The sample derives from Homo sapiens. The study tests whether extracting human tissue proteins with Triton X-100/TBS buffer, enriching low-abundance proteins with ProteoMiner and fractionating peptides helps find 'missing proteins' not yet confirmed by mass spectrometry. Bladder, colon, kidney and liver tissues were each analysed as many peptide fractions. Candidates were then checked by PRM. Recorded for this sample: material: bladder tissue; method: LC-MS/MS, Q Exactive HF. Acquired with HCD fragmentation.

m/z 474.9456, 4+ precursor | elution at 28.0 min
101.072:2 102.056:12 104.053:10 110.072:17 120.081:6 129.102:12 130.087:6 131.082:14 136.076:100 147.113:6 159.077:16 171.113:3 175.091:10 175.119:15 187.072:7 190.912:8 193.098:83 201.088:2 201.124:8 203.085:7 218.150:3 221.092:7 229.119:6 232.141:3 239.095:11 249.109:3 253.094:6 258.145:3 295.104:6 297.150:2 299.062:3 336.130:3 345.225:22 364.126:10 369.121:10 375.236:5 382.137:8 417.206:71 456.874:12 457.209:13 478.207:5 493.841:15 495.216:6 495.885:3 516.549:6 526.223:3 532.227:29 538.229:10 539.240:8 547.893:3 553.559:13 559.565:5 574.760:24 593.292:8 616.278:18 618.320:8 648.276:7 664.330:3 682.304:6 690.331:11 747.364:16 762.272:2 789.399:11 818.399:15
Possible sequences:
  GYEDHM(ox)AEDC(cam)RGDIGR | high, 99%
Modifications: oxidation on M6 and carbamidomethylation on C10; Elemental formula: C74H113N25O30S2; Monoisotopic mass: 1895.7527 Da; Error: +0.3 ppm; Explained intensity: 58%; Organism: Homo sapiens; Measured neutral mass: 1895.753 Da
Assigned peaks:
| m/z | ion |
|---|---|
| 136.076 | imm Y |
| 193.098 | a_2 |
| 417.206 | y_7^2 |
| 574.760 | y_10^2 |
| 345.225 | y_3 |
| 616.278 | y_11-CH4SO^2 |
| 110.072 | imm H |
| 175.119 | y_1 |
| 102.056 | imm E |
| 104.053 | imm M |
| 364.126 | int(EDH-H2O) |
| 201.124 | int(DI-CO) |
| 539.240 | y_9^2 |
| 382.137 | int(EDH) |
| 221.092 | b_2 |
| 648.276 | y_11^2 |
| 253.094 | int(DH) |
| 516.549 | y_13^3 |
| 229.119 | int(DI) |
| 478.207 | y_12^3 |
| 559.565 | y_14^3 |
| 171.113 | int(IG) |
| 232.141 | y_2 |
| 201.088 | int(AE) |